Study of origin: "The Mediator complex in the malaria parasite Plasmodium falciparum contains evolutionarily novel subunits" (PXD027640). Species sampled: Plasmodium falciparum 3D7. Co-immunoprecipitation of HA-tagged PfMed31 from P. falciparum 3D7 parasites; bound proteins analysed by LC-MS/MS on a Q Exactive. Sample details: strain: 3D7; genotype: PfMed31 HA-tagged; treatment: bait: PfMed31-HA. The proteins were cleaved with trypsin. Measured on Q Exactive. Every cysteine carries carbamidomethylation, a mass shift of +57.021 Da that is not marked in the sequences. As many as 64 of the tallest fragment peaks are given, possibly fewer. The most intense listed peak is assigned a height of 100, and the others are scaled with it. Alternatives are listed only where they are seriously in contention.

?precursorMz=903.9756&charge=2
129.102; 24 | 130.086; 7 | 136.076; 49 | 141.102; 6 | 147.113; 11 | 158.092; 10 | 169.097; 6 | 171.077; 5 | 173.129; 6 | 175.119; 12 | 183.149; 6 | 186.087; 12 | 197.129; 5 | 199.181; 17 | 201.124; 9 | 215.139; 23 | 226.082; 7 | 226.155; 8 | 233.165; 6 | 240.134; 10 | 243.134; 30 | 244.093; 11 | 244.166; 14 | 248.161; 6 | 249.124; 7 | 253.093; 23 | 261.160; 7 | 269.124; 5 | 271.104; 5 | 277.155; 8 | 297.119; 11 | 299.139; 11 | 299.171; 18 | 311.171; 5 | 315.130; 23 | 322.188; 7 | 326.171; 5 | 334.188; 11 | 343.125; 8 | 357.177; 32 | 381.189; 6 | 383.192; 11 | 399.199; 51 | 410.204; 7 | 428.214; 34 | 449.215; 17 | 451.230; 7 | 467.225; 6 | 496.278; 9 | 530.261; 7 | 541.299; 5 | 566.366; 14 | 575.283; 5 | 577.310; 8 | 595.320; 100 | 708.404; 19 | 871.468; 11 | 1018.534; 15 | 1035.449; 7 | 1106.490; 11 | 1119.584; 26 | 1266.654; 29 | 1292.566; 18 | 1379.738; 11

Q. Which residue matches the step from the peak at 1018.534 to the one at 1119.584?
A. The distance between the peaks is 101.050, which fits the residue mass of threonine (T), 101.048.

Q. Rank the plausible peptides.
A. IENALFTFYLPVHDK
Probability correct: 99%

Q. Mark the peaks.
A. 147.113 y1 | 399.199 y3 | 595.320 y5 | 708.404 y6 | 871.468 y7 | 1018.534 y8 | 1119.584 y9 | 1266.654 y10 | 1379.738 y11 | 243.134 b2 | 357.177 b3 | 428.214 b4 | 541.299 b5 | 129.102 y1-H2O | 130.086 y1-NH3 | 381.189 y3-H2O | 577.310 y5-H2O | 410.204 b4-H2O | 215.139 a2 | 158.092 int(NA-CO) | 186.087 int(NA) | 197.129 int(PV) | 226.082 int(EN-H2O) | 233.165 int(LF-CO) | 244.093 int(EN) | 249.124 int(FT) | 253.093 int(HD) | 261.160 int(LF) | 277.155 int(YL) | 297.119 int(ENA-H2O) | 299.171 int(NAL) | 315.130 int(ENA) | 334.188 int(PVH) | 449.215 int(PVHD) | 136.076 Y immonium

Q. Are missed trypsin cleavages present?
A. It has none.

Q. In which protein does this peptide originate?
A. Plasmepsin II (PMII, Q8I6V3), residues 273 to 287.

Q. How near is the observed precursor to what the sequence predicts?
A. The theoretical m/z is 903.9749, which gives an error of +0.8 ppm.

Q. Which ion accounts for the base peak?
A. At m/z 595.320: y5, corresponding to the last 5 residues (PVHDK), charge 1+.